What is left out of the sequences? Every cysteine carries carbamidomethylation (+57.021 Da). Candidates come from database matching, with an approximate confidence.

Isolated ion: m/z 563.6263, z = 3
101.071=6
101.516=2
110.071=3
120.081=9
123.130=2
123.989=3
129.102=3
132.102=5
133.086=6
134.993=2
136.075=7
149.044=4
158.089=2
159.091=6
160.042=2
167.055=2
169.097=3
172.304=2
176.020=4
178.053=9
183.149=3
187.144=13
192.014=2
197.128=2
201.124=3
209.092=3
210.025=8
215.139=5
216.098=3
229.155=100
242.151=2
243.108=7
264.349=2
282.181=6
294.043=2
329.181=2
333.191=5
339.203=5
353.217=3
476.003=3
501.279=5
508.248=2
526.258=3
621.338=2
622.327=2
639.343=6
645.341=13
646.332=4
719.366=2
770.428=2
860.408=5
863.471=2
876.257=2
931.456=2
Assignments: {"y6": 645.341, "imm F": 120.081, "b3": 282.181, "imm W": 159.091, "y4": 501.279, "y2": 333.191, "b9": 860.408, "b2": 169.097, "b4": 353.217, "y1-H2O": 129.102, "b10": 931.456}
Rank 1: APLASTFGDAIGSPAWK
Reliability: firm, 99%
Also possible: none close
Monoisotopic mass: 1687.8570 Da
Precursor mass error: +0.1 ppm
Backbone bonds with an ion: 8 of 16
Neutral mass: 1687.857 Da

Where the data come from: Digested with trypsin. The data come from Orbitrap Fusion. Multiply charged fragments may be listed at their singly charged m/z, since the data were charge-deconvoluted.